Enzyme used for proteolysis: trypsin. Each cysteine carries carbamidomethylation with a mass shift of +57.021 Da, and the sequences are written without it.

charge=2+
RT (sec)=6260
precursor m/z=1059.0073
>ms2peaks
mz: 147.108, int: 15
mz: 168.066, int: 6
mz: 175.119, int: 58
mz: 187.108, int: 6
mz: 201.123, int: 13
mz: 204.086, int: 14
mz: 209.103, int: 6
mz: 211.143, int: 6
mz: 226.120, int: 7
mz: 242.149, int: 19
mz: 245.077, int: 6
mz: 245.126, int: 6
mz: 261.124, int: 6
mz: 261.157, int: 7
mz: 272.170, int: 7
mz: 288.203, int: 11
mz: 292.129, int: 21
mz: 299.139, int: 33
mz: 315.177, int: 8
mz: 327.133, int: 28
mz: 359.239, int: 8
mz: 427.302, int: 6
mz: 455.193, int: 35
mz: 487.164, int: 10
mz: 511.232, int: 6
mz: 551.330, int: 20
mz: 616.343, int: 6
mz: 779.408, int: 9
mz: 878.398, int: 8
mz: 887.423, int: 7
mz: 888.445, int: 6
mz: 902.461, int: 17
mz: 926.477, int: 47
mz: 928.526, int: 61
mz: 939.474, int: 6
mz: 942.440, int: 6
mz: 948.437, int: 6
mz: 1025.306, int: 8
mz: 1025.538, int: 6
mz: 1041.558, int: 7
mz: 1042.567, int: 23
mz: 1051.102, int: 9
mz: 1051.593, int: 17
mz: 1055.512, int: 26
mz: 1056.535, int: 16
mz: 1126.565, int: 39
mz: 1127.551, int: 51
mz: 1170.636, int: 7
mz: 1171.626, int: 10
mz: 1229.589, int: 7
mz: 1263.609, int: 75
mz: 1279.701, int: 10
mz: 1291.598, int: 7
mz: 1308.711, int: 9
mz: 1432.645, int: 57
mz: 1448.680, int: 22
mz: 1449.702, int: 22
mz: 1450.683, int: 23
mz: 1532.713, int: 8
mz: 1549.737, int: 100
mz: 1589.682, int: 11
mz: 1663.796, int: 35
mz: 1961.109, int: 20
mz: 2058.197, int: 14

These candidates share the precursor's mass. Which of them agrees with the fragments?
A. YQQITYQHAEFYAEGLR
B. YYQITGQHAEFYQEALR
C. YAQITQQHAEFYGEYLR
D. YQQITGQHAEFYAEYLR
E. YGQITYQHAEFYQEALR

It's B: YYQITGQHAEFYQEALR.

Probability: 99%
Fragment ions: y1 at 175.12, int(HA) at 209.10, int(QI) at 242.15, y2 at 288.20, int(YQ) at 292.13, a2 at 299.14, b2 at 327.13, y3 at 359.24, b3 at 455.19, y5 at 616.34, y6 at 779.41, y15-17^2 at 887.42, y7 at 926.48, y8 at 1055.51, y9 at 1126.57, y10 at 1263.61, y12 at 1448.68, y13-17 at 1532.71, y13 at 1549.74